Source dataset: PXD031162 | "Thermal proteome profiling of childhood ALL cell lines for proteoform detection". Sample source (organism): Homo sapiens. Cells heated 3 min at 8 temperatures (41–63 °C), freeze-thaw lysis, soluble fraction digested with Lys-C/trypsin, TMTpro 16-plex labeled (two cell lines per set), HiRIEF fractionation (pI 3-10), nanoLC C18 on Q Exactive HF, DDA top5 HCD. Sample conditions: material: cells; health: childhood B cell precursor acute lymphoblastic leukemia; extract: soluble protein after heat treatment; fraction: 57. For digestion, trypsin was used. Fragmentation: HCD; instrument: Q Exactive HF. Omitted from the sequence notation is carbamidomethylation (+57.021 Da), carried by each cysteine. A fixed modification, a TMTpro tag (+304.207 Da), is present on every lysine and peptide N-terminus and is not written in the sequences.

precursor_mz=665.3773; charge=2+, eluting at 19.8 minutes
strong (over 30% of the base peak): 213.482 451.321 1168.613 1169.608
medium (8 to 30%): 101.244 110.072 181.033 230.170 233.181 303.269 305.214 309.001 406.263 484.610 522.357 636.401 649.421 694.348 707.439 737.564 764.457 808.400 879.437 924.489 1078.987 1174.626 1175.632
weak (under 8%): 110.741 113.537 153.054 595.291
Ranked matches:
  TCGANAK, 99%
Precursor mass error: +2.5 ppm; Matched intensity: 26%; Protein match: Barrier-to-autointegration factor (BANF1, O75531); Observed mass: 1328.740 Da; Order taken from the database: none
Fragment assignments:
305.214  intact tag
406.263  b1
451.321  y1
522.357  y2
636.401  y3
694.348  b4
707.439  y4
764.457  y5
808.400  b5
879.437  b6
924.489  y6